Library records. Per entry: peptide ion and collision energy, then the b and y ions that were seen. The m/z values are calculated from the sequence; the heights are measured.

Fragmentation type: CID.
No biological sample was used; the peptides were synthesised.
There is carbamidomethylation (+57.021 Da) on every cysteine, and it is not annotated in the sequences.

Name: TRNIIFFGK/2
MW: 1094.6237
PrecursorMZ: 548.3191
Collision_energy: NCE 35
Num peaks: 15
204.134 32 y2
258.156 5 b2
299.687 1 b5^2
351.203 53 y3
372.199 4 b3
373.221 3 b6^2
485.283 16 b4
498.271 67 y4
598.367 73 b5
611.355 17 y5
724.439 3 y6
745.436 100 b6
838.482 18 y7
892.504 89 b7
949.525 54 b8

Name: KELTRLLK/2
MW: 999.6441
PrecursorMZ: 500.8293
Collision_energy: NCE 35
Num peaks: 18
147.113 3 y1
258.145 9 b2
260.197 6 y2
265.195 1 y4^2
315.719 10 y5^2
371.229 13 b3
372.261 5 y6^2
373.281 4 y3
427.777 52 b7^2
436.782 100 y7^2
472.277 26 b4
529.382 3 y4
628.378 5 b5
630.430 16 y5
741.462 9 b6
743.514 49 y6
854.546 34 b7
872.556 67 y7

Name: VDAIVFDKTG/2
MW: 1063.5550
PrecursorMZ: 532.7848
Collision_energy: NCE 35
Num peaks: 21
177.087 4 y2
215.103 12 b2
284.142 1 y5^2
286.140 26 b3
305.182 4 y3
399.224 41 b4
420.209 15 y4
425.737 5 y8^2
444.745 4 b8^2
483.251 4 y9^2
495.269 34 b9^2
498.292 37 b5
567.277 68 y5
645.361 9 b6
666.346 100 y6
760.388 6 b7
779.430 14 y7
850.467 18 y8
888.483 23 b8
965.494 3 y9
989.530 1 b9

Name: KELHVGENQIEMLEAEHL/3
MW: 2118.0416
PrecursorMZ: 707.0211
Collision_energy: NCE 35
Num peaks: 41
269.161 10 y2
356.187 4 y6^2
371.229 6 b3
397.214 2 b7^2
398.203 3 y3
421.707 3 y7^2
454.235 5 b8^2
469.241 25 y4
486.229 3 y8^2
508.288 15 b4
518.265 60 b9^2
542.771 3 y9^2
574.807 100 b10^2
598.283 41 y5
606.800 3 y10^2
607.356 22 b5
639.328 89 b11^2
663.822 52 y11^2
664.378 17 b6
711.367 8 y6
728.343 1 y12^2
756.854 10 y13^2
761.390 61 b13^2
793.420 8 b7
806.388 7 y14^2
825.911 38 b14^2
842.408 46 y7
861.430 18 b15^2
874.917 9 y15^2
907.463 10 b8
925.951 20 b16^2
931.459 11 y16^2
971.450 79 y8
994.481 30 b17^2
995.981 28 y17^2
1035.522 9 b9
1084.534 22 y9
1148.606 7 b10
1212.593 1 y10
1277.648 2 b11
1326.636 1 y11

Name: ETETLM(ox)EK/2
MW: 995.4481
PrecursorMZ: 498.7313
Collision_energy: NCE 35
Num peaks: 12
147.113 6 y1
231.098 6 b2
276.155 29 y2
383.686 9 y6^2
423.191 100 y3
434.210 6 y7^2
461.188 6 b4
536.275 71 y4
637.323 54 y5
766.365 11 y6
850.350 6 b7
867.413 3 y7